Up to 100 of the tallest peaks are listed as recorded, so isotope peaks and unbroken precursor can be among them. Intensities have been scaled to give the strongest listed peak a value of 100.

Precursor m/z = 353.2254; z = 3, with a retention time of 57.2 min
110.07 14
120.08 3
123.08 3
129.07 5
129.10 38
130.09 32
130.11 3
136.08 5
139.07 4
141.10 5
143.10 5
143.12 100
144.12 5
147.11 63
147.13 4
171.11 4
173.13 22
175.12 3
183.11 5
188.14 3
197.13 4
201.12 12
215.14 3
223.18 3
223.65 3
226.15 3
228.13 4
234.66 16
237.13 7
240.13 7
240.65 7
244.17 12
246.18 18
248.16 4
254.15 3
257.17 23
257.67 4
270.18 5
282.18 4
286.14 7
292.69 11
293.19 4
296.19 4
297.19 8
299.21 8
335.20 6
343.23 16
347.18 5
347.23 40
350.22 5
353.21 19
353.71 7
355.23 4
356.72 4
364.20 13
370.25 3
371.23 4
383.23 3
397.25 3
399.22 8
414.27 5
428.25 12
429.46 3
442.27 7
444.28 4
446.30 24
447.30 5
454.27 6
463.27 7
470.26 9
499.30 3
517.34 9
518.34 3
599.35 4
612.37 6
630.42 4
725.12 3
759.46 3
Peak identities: 147.11 (y1+), 246.18 (y2+), 347.23 (y3+), 446.30 (y4+), 223.65 (y4++), 517.34 (y5+), 630.42 (y6+), 759.46 (y7+), 444.28 (y8++), 171.11 (b1+), 299.21 (b2+), 428.25 (b3+), 612.37 (b5+), 129.10 (y1-H2O+), 130.09 (y1-NH3+), 215.14 (y4-NH3++), 371.23 (y7-H2O++), 282.18 (b2-NH3+), 141.10 (b2-H2O++), 143.12 (a1+), 173.13 (VT-CO internal), 183.11 (VT-H2O internal), 201.12 (VT internal), 442.27 (KEIA internal), 130.11 (y1-H2O+ isotope), 144.12 (a1+ isotope), 518.34 (y5+ isotope)
Rank 1: [Carbamidomethyl]-IKEIAVTVK (very likely)
Calculated mass: 1056.6543 Da
Error: +0.1 ppm
Matched intensity: 57%
Bond coverage: 8 of 8
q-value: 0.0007
Species: Mus musculus

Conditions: Sample organism: Mus musculus. enzyme=trypsin. Fragmentation method: HCD.